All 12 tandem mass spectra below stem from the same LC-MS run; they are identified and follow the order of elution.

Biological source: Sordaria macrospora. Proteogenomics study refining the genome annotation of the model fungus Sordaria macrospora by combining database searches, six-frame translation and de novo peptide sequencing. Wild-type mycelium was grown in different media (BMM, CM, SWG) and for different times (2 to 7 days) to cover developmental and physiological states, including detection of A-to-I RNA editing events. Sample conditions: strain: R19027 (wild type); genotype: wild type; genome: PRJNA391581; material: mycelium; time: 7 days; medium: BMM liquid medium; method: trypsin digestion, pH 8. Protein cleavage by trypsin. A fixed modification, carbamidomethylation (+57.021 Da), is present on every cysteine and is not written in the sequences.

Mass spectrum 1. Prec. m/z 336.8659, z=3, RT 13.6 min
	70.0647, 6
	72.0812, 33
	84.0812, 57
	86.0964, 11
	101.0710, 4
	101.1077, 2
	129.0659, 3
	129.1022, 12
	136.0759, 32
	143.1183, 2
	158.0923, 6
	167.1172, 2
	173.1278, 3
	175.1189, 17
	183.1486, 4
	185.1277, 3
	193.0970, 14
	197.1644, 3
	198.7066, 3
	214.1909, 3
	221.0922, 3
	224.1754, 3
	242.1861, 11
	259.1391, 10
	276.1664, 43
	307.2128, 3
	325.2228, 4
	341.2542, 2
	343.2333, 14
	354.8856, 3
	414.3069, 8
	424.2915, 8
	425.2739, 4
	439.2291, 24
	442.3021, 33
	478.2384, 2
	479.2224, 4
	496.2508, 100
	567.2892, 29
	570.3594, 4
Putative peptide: KLTVAGYTR (99%)
Formula: C45H77N13O13
Precursor error: -0.5 ppm
Backbone bonds with an ion: 7 of 8
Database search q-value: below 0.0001
Organism: Sordaria macrospora
Identified fragments: {"175.1189": "y1", "276.1664": "y2", "439.2291": "y3", "496.2508": "y4", "567.2892": "y5", "242.1861": "b2", "343.2333": "b3", "442.3021": "b4", "570.3594": "b6", "158.0923": "y1-NH3", "259.1391": "y2-NH3", "478.2384": "y4-H2O", "479.2224": "y4-NH3", "224.1754": "b2-H2O", "325.2228": "b3-H2O", "424.2915": "b4-H2O", "425.2739": "b4-NH3", "101.1077": "a1", "214.1909": "a2", "414.3069": "a4", "101.0710": "int AG-CO", "129.0659": "int AG", "193.0970": "int GY-CO", "221.0922": "int GY", "72.0812": "Imm-V", "84.0812": "Imm-K-NH3", "86.0964": "Imm-L/I", "136.0759": "Imm-Y"}

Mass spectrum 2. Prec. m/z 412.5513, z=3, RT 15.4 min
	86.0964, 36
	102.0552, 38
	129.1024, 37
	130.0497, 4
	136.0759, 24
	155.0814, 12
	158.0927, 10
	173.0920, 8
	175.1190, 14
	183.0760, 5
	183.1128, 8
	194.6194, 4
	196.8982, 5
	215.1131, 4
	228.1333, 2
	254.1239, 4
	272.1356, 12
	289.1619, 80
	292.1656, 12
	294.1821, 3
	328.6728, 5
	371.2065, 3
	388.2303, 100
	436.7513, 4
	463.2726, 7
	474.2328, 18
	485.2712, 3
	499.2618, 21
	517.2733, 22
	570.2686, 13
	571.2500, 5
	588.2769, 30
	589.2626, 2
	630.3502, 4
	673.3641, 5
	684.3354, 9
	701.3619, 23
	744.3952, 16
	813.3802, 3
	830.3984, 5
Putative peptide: EAYKNLEVGGR (99%)
Formula: C53H86N16O18
Precursor error: +1.2 ppm
Backbone bonds with an ion: 6 of 10
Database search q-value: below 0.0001
Identified fragments: {"175.1190": "y1", "289.1619": "y3", "388.2303": "y4", "194.6194": "y4^2+", "517.2733": "y5", "744.3952": "y7", "436.7513": "y8^2+", "158.0927": "y1-NH3", "215.1131": "y2-NH3", "272.1356": "y3-NH3", "371.2065": "y4-NH3", "499.2618": "y5-H2O", "183.0760": "b2-H2O", "474.2328": "b4-H2O", "588.2769": "b5-H2O", "589.2626": "b5-NH3", "701.3619": "b6-H2O", "830.3984": "b7-H2O", "102.0552": "a1", "173.0920": "a2", "228.1333": "int NL", "292.1656": "int YK", "485.2712": "int KNLE", "86.0964": "Imm-L/I", "136.0759": "Imm-Y"}

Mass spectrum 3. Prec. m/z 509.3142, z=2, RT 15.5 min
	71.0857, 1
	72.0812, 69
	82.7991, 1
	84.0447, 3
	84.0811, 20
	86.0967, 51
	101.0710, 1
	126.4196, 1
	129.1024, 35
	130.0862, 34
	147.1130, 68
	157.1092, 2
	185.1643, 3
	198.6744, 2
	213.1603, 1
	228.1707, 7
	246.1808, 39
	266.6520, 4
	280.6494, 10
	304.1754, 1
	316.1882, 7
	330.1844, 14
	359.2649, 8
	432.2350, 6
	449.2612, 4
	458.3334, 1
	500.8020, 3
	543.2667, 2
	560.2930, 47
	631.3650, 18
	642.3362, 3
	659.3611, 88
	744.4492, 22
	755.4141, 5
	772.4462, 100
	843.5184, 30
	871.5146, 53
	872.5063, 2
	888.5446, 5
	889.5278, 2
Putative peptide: RFQQVLVK (99%)
Formula: C47H80N14O11
Precursor error: +0.7 ppm
Backbone bonds with an ion: 6 of 7
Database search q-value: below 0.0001
Organism: Sordaria macrospora
Identified fragments: {"147.1130": "y1", "246.1808": "y2", "359.2649": "y3", "458.3334": "y4", "304.1754": "b2", "432.2350": "b3", "560.2930": "b4", "280.6494": "b4^2+", "659.3611": "b5", "330.1844": "b5^2+", "772.4462": "b6", "871.5146": "b7", "129.1024": "y1-H2O", "130.0862": "y1-NH3", "228.1707": "y2-H2O", "543.2667": "b4-NH3", "642.3362": "b5-NH3", "755.4141": "b6-NH3", "631.3650": "a5", "744.4492": "a6", "843.5184": "a7", "500.8020": "parent-NH3^2+", "185.1643": "int VL-CO", "213.1603": "int VL", "72.0812": "Imm-V", "84.0447": "Imm-Q-NH3", "84.0811": "Imm-K-NH3", "86.0967": "Imm-L/I", "101.0710": "Imm-Q"}

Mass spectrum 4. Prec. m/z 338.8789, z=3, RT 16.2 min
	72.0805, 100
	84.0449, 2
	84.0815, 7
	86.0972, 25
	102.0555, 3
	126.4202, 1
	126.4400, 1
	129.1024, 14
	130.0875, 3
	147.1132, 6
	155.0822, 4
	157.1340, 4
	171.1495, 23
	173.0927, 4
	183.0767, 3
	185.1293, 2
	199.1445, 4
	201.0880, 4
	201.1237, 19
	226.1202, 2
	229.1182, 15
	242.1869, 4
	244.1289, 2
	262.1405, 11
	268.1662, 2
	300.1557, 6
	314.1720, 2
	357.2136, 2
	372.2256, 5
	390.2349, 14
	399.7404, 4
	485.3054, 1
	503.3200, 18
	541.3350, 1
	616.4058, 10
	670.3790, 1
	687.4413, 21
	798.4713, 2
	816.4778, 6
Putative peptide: VVEAIIKDK (99%)
Formula: C46H83N11O14
Precursor error: +2.7 ppm
Backbone bonds with an ion: 7 of 8
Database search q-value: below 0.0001
Organism: Sordaria macrospora
Identified fragments: {"147.1132": "y1", "262.1405": "y2", "390.2349": "y3", "503.3200": "y4", "616.4058": "y5", "687.4413": "y6", "816.4778": "y7", "199.1445": "b2", "129.1024": "y1-H2O", "130.0875": "y1-NH3", "244.1289": "y2-H2O", "372.2256": "y3-H2O", "485.3054": "y4-H2O", "798.4713": "y7-H2O", "399.7404": "y7-H2O^2+", "171.1495": "a2", "157.1340": "int AI-CO", "173.0927": "int EA-CO", "183.0767": "int EA-H2O", "185.1293": "int AI", "201.0880": "int EA", "201.1237": "int VE-CO", "229.1182": "int VE", "242.1869": "int IK", "300.1557": "int VEA", "314.1720": "int EAI", "357.2136": "int IKD", "72.0805": "Imm-V", "84.0449": "Imm-E-H2O", "84.0815": "Imm-K-NH3", "86.0972": "Imm-L/I", "102.0555": "Imm-E"}

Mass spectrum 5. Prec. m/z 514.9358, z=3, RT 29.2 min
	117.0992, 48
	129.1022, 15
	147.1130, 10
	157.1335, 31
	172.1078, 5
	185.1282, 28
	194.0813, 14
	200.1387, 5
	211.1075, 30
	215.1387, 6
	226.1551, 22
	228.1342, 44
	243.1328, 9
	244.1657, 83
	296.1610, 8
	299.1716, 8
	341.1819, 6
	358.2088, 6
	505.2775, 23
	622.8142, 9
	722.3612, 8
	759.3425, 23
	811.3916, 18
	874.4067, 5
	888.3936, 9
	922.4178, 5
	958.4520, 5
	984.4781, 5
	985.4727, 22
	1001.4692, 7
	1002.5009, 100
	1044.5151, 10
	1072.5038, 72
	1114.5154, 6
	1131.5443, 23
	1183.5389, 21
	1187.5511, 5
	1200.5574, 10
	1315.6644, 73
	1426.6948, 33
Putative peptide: VQALEPERDFNPK (99%)
Formula: C68H107N19O22
Precursor error: +1.1 ppm
Backbone bonds with an ion: 9 of 12
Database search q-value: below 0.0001
Organism: Sordaria macrospora
Identified fragments: {"147.1130": "y1", "244.1657": "y2", "358.2088": "y3", "505.2775": "y4", "1002.5009": "y8", "1131.5443": "y9", "622.8142": "y10^2+", "1315.6644": "y11", "722.3612": "y12^2+", "228.1342": "b2", "299.1716": "b3", "129.1022": "y1-H2O", "226.1551": "y2-H2O", "341.1819": "y3-NH3", "985.4727": "y8-NH3", "1114.5154": "y9-NH3", "1426.6948": "y12-NH3", "211.1075": "b2-NH3", "200.1387": "a2", "157.1335": "int AL-CO", "185.1282": "int AL", "215.1387": "int LE-CO", "243.1328": "int LE", "759.3425": "int PERDFN"}

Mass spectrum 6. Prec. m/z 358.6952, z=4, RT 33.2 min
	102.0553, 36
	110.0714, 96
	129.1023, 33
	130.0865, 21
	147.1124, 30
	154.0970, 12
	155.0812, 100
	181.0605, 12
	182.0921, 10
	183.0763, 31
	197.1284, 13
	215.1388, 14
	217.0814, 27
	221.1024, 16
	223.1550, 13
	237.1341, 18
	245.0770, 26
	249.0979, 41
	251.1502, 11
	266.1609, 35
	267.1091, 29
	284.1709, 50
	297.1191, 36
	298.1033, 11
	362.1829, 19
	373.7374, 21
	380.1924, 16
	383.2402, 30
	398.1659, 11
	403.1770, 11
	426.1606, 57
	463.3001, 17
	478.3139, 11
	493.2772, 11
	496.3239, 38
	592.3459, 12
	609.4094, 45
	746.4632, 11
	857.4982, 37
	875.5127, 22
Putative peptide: QADEIEHILVHK (99%)
Formula: C63H102N18O20
Precursor error: -0.1 ppm
Backbone bonds with an ion: 7 of 11
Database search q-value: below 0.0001
Organism: Sordaria macrospora
Identified fragments: {"147.1124": "y1", "284.1709": "y2", "383.2402": "y3", "496.3239": "y4", "609.4094": "y5", "746.4632": "y6", "373.7374": "y6^2+", "875.5127": "y7", "129.1023": "y1-H2O", "130.0865": "y1-NH3", "266.1609": "y2-H2O", "478.3139": "y4-H2O", "857.4982": "y7-H2O", "182.0921": "b2-H2O", "183.0763": "b2-NH3", "297.1191": "b3-H2O", "298.1033": "b3-NH3", "426.1606": "b4-H2O", "403.1770": "b7-H2O^2+", "217.0814": "int DE-CO", "223.1550": "int HI-CO", "237.1341": "int VH", "245.0770": "int DE", "249.0979": "int EH-H2O", "251.1502": "int HI", "267.1091": "int EH", "362.1829": "int IEH-H2O", "380.1924": "int IEH", "463.3001": "int HILV", "493.2772": "int IEHI", "102.0553": "Imm-E", "110.0714": "Imm-H"}

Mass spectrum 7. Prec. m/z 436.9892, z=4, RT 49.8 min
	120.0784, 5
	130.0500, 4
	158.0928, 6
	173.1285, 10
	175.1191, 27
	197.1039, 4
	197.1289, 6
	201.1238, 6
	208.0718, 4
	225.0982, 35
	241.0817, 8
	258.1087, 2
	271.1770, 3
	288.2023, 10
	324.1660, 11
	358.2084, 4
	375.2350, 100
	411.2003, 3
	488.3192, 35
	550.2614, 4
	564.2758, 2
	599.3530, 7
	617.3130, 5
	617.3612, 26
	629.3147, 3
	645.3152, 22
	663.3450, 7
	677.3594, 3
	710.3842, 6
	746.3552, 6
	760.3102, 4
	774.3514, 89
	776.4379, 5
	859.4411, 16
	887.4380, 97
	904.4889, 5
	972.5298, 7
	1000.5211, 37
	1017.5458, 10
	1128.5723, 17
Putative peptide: SHVSPHELLQEISLR (99%)
Formula: C76H125N23O24
Precursor error: +0.5 ppm
Backbone bonds with an ion: 12 of 14
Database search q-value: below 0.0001
Organism: Sordaria macrospora
Identified fragments: {"175.1191": "y1", "288.2023": "y2", "375.2350": "y3", "488.3192": "y4", "617.3612": "y5", "225.0982": "b2", "324.1660": "b3", "411.2003": "b4", "645.3152": "b6", "774.3514": "b7", "887.4380": "b8", "1000.5211": "b9", "1128.5723": "b10", "629.3147": "b11^2+", "158.0928": "y1-NH3", "271.1770": "y2-NH3", "358.2084": "y3-NH3", "599.3530": "y5-H2O", "197.1039": "a2", "617.3130": "a6", "746.3552": "a7", "859.4411": "a8", "972.5298": "a9", "173.1285": "int IS-CO", "201.1238": "int IS", "258.1087": "int QE"}

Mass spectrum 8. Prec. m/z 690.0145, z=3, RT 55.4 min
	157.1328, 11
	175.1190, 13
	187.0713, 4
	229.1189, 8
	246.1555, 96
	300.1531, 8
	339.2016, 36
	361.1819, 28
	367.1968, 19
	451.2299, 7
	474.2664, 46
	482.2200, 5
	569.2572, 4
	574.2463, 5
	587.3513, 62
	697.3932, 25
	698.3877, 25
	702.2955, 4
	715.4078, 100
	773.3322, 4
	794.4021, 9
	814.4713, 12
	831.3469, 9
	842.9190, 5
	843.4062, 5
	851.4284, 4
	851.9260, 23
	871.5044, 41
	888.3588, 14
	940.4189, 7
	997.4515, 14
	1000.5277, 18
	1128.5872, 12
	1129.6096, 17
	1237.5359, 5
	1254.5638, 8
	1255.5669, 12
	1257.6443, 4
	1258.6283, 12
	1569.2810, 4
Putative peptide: (pyro)-QAAIDSNKEGAEGVQILDAR (99%)
Formula: C86H142N26O33
Precursor error: -0.8 ppm
Backbone bonds with an ion: 15 of 19
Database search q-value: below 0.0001
Organism: Sordaria macrospora
Identified fragments: {"175.1190": "y1", "246.1555": "y2", "361.1819": "y3", "474.2664": "y4", "587.3513": "y5", "715.4078": "y6", "814.4713": "y7", "871.5044": "y8", "1000.5277": "y9", "1128.5872": "y11", "1257.6443": "y12", "851.4284": "y16^2+", "367.1968": "b4", "482.2200": "b5", "569.2572": "b6", "940.4189": "b9", "997.4515": "b10", "1254.5638": "b13", "697.3932": "y6-H2O", "698.3877": "y6-NH3", "842.9190": "y16-NH3^2+", "1237.5359": "b13-NH3", "339.2016": "a4", "187.0713": "int EG", "229.1189": "int ID", "300.1531": "int AID", "1255.5669": "b13 M+1"}

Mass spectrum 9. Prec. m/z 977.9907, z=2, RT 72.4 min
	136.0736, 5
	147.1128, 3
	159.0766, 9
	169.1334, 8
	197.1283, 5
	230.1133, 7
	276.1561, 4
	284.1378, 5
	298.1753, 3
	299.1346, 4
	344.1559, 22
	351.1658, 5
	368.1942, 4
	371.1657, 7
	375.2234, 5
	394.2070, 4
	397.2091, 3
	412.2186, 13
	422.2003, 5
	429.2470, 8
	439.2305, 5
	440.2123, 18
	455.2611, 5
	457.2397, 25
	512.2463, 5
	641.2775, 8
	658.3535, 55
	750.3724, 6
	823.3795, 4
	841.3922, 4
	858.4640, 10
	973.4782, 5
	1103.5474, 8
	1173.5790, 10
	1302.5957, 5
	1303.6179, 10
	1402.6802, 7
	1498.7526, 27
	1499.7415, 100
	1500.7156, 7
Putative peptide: SAANLPVEAEDSLPWVEK (99%)
Formula: C87H135N21O30
Precursor error: -0.8 ppm
Backbone bonds with an ion: 10 of 17
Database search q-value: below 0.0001
Organism: Sordaria macrospora
Identified fragments: {"147.1128": "y1", "276.1561": "y2", "375.2234": "y3", "658.3535": "y5", "858.4640": "y7", "1173.5790": "y10", "1498.7526": "y13", "159.0766": "b2", "230.1133": "b3", "344.1559": "b4", "457.2397": "b5", "439.2305": "b5-H2O", "440.2123": "b5-NH3", "429.2470": "a5", "169.1334": "int PV-CO", "197.1283": "int PV", "284.1378": "int PW", "298.1753": "int SLP", "397.2091": "int PVEA", "512.2463": "int PWVE", "641.2775": "int PVEAED"}

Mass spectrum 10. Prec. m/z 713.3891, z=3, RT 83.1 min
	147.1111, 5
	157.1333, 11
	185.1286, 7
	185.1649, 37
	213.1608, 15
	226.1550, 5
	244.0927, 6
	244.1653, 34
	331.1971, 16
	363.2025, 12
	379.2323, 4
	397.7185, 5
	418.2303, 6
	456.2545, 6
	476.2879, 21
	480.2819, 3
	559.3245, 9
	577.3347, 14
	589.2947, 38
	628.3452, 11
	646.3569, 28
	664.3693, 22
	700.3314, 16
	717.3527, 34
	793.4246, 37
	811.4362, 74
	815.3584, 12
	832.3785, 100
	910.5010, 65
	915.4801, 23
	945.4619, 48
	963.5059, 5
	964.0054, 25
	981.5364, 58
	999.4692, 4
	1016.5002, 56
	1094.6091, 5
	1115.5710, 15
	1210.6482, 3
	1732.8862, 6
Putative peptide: LVPPPALTSFVALDQGNSSPK (99%)
Formula: C97H156N24O30
Precursor error: +1.7 ppm
Backbone bonds with an ion: 11 of 20
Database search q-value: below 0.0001
Organism: Sordaria macrospora
Identified fragments: {"147.1111": "y1", "244.1653": "y2", "331.1971": "y3", "418.2303": "y4", "589.2947": "y6", "717.3527": "y7", "832.3785": "y8", "945.4619": "y9", "1016.5002": "y10", "1115.5710": "y11", "963.5059": "y19^2+", "213.1608": "b2", "226.1550": "y2-H2O", "700.3314": "y7-NH3", "815.3584": "y8-NH3", "999.4692": "y10-NH3", "185.1649": "a2", "157.1333": "int AL-CO", "185.1286": "int AL", "244.0927": "int DQ", "363.2025": "int PPPA", "379.2323": "int PPAL", "476.2879": "int PPPAL", "480.2819": "int PPALT", "577.3347": "int PPPALT"}

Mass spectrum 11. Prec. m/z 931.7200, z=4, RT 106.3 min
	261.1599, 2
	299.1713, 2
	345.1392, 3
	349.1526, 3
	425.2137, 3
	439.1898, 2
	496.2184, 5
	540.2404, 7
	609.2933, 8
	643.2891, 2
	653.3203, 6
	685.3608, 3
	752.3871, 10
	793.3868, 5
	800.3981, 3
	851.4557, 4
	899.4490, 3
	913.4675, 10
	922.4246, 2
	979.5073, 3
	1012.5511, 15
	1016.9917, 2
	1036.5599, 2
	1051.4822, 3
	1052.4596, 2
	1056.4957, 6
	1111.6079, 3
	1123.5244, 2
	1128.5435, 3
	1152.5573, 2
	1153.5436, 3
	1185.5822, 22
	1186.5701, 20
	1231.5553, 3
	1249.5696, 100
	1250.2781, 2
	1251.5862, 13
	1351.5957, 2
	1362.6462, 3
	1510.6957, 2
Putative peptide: IFPQAQDIVVQGISEQLGYQFIPTEEETQM(ox)LR (90%)
Formula: C166H259N41O54S
Precursor error: +0.2 ppm
Backbone bonds with an ion: 11 of 31
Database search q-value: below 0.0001
Organism: Sordaria macrospora
Identified fragments: {"793.3868": "y6", "922.4246": "y7", "1051.4822": "y8", "1249.5696": "y10", "1362.6462": "y11", "261.1599": "b2", "685.3608": "b6", "800.3981": "b7", "913.4675": "b8", "1012.5511": "b9", "1111.6079": "b10", "1231.5553": "y10-H2O", "299.1713": "int QGI", "345.1392": "int SEQ", "349.1526": "int GYQ", "425.2137": "int PQAQ", "496.2184": "int GYQF", "540.2404": "int PQAQD", "653.3203": "int PQAQDI"}

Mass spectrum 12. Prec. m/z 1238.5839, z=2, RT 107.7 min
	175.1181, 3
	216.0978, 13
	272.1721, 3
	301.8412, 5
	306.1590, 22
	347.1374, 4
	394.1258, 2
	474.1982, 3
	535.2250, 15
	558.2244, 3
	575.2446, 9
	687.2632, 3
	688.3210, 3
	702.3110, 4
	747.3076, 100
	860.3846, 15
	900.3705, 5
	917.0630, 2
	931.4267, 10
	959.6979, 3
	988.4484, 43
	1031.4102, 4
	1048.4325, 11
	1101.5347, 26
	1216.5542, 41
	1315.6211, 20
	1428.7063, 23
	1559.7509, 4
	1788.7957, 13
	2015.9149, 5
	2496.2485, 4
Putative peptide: TNMLDIDNMLVDIGAIPDNDMR (99%)
Formula: C102H170N28O37S3
Precursor error: +3.6 ppm
Backbone bonds with an ion: 16 of 21
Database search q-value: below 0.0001
Organism: Sordaria macrospora
Identified fragments: {"175.1181": "y1", "306.1590": "y2", "535.2250": "y4", "747.3076": "y6", "860.3846": "y7", "931.4267": "y8", "988.4484": "y9", "1101.5347": "y10", "1216.5542": "y11", "1315.6211": "y12", "1428.7063": "y13", "1559.7509": "y14", "1788.7957": "y16", "216.0978": "b2", "347.1374": "b3", "575.2446": "b5", "688.3210": "b6", "1048.4325": "b9", "558.2244": "b5-NH3", "900.3705": "b8-NH3", "1031.4102": "b9-NH3", "474.1982": "int NMLD"}